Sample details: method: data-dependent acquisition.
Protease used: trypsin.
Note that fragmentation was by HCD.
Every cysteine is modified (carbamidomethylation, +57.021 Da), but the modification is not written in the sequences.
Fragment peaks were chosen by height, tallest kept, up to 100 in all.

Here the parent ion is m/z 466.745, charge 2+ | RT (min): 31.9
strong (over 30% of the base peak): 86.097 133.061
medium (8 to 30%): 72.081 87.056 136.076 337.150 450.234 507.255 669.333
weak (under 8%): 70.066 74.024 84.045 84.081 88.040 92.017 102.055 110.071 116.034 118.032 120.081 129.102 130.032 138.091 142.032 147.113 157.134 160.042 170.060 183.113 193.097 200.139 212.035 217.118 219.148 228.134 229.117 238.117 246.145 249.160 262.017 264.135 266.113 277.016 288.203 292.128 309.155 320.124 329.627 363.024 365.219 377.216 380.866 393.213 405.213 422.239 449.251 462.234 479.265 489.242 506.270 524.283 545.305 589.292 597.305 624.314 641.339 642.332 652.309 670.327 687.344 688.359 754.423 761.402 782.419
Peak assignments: no ion series assigned
Possible sequences: none found
Precursor neutral mass: 931.475 Da